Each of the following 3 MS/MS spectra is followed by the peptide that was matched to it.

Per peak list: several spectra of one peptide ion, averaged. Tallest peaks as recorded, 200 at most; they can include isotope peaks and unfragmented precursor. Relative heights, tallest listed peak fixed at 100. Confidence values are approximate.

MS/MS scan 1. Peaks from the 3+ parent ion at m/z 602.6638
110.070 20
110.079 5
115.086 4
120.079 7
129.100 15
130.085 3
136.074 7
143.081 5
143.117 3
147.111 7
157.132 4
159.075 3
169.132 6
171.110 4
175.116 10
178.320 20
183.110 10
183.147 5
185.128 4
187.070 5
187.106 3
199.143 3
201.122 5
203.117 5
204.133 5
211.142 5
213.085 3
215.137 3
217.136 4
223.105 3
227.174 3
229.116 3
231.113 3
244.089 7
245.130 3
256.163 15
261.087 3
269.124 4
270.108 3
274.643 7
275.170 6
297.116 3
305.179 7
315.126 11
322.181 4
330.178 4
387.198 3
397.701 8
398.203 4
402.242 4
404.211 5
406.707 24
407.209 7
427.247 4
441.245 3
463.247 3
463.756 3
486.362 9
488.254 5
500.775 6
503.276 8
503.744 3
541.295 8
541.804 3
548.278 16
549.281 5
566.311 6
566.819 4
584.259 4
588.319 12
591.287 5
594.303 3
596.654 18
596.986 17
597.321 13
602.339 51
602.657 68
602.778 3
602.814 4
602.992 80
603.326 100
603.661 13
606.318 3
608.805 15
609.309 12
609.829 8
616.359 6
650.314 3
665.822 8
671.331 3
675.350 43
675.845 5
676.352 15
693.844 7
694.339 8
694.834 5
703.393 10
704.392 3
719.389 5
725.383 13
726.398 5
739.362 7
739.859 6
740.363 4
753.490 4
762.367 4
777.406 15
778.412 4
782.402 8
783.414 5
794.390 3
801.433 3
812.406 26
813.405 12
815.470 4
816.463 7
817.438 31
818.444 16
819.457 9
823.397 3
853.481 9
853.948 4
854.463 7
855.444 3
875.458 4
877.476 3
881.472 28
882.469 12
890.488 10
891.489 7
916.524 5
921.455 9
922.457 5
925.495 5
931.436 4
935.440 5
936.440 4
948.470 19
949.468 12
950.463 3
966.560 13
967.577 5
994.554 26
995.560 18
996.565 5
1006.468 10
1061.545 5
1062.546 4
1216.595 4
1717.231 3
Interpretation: VSLRPGDGVIHSWLNR
Conf.: 99%
Peak identities:
* 110.070 = imm(H)
* 175.116 = y1
* 187.106 = b2
* 270.108 = int(PGD)
* 387.198 = int(SWL)
* 397.701 = y6-H2O++
* 398.203 = y6-H2O++ M+1
* 402.242 = y3
* 406.707 = y6++
* 407.209 = y6++ M+1
* 441.245 = b9++
* 463.247 = y7++
* 463.756 = y7++ M+1
* 541.295 = y9++
* 541.804 = y9++ M+1
* 566.311 = b11++
* 566.819 = b11++ M+1
* 588.319 = y4
* 596.654 = precursor-H2O+++
* 596.986 = precursor-H2O+++ M+1
* 597.321 = precursor-H2O+++ M+2
* 602.657 = precursor+++
* 602.992 = precursor+++ M+1
* 603.326 = precursor+++ M+2
* 603.661 = precursor+++ M+3
* 609.829 = b12++
* 675.350 = y5
* 676.352 = y5 M+1
* 693.844 = b13-H2O++
* 694.339 = b13-NH3++
* 694.834 = b13-NH3++ M+1
* 725.383 = b7
* 726.398 = b7 M+1
* 782.402 = b8
* 783.414 = b8 M+1
* 794.390 = y6-H2O
* 801.433 = y14-H2O++
* 812.406 = y6
* 813.405 = y6 M+1
* 853.481 = a9
* 853.948 = y15++
* 854.463 = y15++ M+1
* 881.472 = b9
* 882.469 = b9 M+1
* 925.495 = y7
* 966.560 = a10
* 967.577 = a10 M+1
* 994.554 = b10
* 995.560 = b10 M+1
* 996.565 = b10 M+2

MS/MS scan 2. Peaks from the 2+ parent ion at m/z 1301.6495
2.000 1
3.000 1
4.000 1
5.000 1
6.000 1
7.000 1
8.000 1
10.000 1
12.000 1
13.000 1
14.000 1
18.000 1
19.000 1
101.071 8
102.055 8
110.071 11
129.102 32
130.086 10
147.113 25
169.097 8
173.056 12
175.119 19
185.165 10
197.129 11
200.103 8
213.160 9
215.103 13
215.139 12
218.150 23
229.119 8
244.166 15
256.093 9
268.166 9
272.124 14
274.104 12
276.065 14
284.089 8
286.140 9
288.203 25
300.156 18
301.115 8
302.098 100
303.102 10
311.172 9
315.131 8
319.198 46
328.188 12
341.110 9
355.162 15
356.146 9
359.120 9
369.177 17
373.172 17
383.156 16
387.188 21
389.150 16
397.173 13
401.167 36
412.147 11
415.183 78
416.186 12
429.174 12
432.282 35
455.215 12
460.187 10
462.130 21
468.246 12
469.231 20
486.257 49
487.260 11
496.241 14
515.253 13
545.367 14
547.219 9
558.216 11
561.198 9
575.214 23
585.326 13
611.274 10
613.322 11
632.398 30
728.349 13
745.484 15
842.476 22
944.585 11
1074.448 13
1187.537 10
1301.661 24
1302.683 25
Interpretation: VN[Deamidated]GELVDAC[Carbamidomethyl]DLIENDAQLSIITAK
Conf.: 99%
Peak identities:
* 101.071 = imm(Q)
* 102.055 = imm(E)
* 129.102 = y1-H2O
* 130.086 = y1-NH3
* 147.113 = y1
* 215.103 = b2
* 218.150 = y2
* 272.124 = b3
* 284.089 = int(N[Deamidated]GE-H2O)
* 286.140 = int(VDA)
* 300.156 = int(GEL)
* 301.115 = int(NDA)
* 302.098 = int(N[Deamidated]GE)
* 303.102 = int(N[Deamidated]GE) M+1
* 315.131 = int(DAQ)
* 319.198 = y3
* 328.188 = int(LVD)
* 341.110 = int(END-H2O)
* 359.120 = int(END)
* 373.172 = a4
* 383.156 = b4-H2O
* 389.150 = int(C[Carbamidomethyl]DL)
* 401.167 = b4
* 415.183 = int(N[Deamidated]GEL)
* 416.186 = int(N[Deamidated]GEL) M+1
* 429.174 = int(NDAQ)
* 432.282 = y4
* 460.187 = int(AC[Carbamidomethyl]DL)
* 462.130 = int(DAC[Carbamidomethyl]D)
* 496.241 = b5-H2O
* 545.367 = y5
* 585.326 = a6
* 613.322 = b6
* 632.398 = y6
* 728.349 = b7
* 745.484 = y7
* 944.585 = y9
* 1074.448 = b10
* 1187.537 = b11
* 1301.661 = precursor++

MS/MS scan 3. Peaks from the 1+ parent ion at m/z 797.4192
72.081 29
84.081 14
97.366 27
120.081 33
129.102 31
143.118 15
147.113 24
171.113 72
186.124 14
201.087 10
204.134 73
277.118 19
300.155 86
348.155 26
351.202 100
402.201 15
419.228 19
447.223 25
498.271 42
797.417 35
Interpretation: VAEFFGK
Conf.: 99%
Peak identities:
* 72.081 = imm(V)
* 84.081 = imm(K-NH3)
* 120.081 = imm(F)
* 129.102 = y1-H2O
* 143.118 = a2
* 147.113 = y1
* 171.113 = b2
* 186.124 = y2-H2O
* 201.087 = int(AE)
* 204.134 = y2
* 277.118 = int(EF)
* 300.155 = b3
* 348.155 = int(AEF)
* 351.202 = y3
* 419.228 = a4
* 447.223 = b4
* 498.271 = y4
* 797.417 = precursor

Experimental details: This one is from Escherichia coli. Fragmented by HCD.